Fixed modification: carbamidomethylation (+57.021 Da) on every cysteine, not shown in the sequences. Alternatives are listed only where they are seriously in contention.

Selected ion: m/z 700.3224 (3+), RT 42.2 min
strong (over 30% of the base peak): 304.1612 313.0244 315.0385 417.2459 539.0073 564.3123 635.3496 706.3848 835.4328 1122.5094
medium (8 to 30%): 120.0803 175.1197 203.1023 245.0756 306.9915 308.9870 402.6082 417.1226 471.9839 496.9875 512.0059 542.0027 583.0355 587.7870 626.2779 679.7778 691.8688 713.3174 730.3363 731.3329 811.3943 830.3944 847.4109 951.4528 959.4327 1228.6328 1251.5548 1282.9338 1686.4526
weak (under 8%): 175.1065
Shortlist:
1) TTTTNTQVEGDDEAAFLER as its M+1 isotope 0.90
Chemical formula: C86H136N24O37
Calculated monoisotopic mass: 2096.9498 Da
Bonds covered: 10 of 18
Species: Homo sapiens
Measured neutral mass: 2097.945 Da (M+1 peak)
Ions assigned: immonium F 120.08, a2 175.11, y1 175.12, b2 203.10, internal DE 245.08, y2 304.16, internal EGDD 417.12, y3 417.25, y4 564.31, y11(2+) 626.28, y5 635.35, y6 706.38, b7-H2O 730.34, b7-NH3 731.33, b8-NH3 830.39, y7 835.43, b8 847.41, b9-NH3 959.43, y10 1122.51, y11 1251.55

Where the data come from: The biological material was derived from Homo sapiens. The peptides come from proteins digested with trypsin. Ion dissociation was performed by HCD.